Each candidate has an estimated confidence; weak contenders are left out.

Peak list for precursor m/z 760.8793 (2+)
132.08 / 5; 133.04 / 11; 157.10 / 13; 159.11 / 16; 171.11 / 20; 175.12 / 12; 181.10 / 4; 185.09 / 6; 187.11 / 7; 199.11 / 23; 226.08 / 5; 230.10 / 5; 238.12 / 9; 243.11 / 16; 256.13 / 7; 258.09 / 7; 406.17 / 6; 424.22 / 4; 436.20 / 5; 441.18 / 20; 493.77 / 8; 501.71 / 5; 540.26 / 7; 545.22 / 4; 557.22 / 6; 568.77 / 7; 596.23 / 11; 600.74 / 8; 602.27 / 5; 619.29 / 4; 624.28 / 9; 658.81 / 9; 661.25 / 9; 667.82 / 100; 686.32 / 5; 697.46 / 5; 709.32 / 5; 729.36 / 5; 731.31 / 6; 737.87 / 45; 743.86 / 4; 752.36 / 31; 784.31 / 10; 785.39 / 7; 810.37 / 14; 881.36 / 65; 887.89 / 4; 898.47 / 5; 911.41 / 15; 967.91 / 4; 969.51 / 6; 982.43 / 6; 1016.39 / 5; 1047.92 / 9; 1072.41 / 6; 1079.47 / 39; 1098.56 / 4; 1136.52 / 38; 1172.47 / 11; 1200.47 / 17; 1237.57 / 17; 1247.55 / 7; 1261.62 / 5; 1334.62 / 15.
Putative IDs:
1) NQYEALVET(+27.99)NRR: 35%
Explained peaks:
- 175.12: y1
- 226.08: b2-NH3
- 243.11: b2
- 406.17: b3
- 493.77: y8++
- 686.32: y5-NH3
- 752.36: precursor-NH3++
- 785.39: y6-NH3
- 898.47: y7-NH3
- 969.51: y8-NH3
- 1098.56: y9-NH3
- 1261.62: y10-NH3

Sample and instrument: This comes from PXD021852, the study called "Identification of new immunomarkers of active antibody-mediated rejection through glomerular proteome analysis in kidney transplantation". Species: Homo sapiens. Recorded for this sample: material: laser-microdissected glomeruli from FFPE kidney allograft biopsy. Enzyme used for proteolysis: trypsin. Acquired on Orbitrap Fusion Lumos.